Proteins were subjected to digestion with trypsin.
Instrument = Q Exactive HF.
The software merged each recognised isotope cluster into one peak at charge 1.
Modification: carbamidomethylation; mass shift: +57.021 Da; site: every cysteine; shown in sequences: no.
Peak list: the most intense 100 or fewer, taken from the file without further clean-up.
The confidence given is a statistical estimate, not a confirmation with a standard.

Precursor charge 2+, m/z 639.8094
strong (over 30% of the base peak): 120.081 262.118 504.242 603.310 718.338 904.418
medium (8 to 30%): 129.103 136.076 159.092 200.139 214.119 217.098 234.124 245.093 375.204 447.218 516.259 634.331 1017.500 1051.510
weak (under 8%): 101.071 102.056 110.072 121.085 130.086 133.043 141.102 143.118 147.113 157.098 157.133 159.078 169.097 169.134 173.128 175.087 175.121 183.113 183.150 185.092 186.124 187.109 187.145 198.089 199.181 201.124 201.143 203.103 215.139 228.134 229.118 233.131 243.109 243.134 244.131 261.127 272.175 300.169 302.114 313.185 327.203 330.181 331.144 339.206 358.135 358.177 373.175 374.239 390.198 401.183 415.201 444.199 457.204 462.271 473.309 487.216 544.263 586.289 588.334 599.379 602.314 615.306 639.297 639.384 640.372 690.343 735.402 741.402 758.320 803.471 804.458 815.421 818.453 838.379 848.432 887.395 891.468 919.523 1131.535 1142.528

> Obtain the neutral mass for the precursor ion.
Neutral mass = 2 × (m/z − 1.00728) = 1277.604 Da.

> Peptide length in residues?
Residues: 11.

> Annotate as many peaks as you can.
147.113 y1, 390.198 y3, 447.218 y4, 504.242 y5, 603.310 y6, 718.338 y7, 904.418 y8, 1017.500 y9, 1131.535 y10, 262.118 b2, 375.204 b3, 129.103 y1-H2O, 130.086 y1-NH3, 244.131 y2-H2O, 373.175 y3-NH3, 487.216 y5-NH3, 586.289 y6-NH3, 887.395 y8-NH3, 444.199 y8-NH3++, 245.093 b2-NH3, 358.177 b3-NH3, 544.263 b4-NH3, 234.124 a2, 157.098 internal-VG, 200.139 internal-NI-CO, 214.119 internal-VGG, 228.134 internal-NI, 243.109 internal-GGQ, 272.175 internal-IW-CO, 300.169 internal-IW, 302.114 internal-WD, 358.135 internal-GGQD, 401.183 internal-WDV, 415.201 internal-IWD, 101.071 immonium Q, 120.081 immonium F, 159.092 immonium W, 121.085 immonium F iso1, 201.143 internal-NI-CO iso1

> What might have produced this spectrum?
FNIWDVGGQDK [0.99]

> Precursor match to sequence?
A theoretical m/z of 639.8093 puts the error at +0.2 ppm.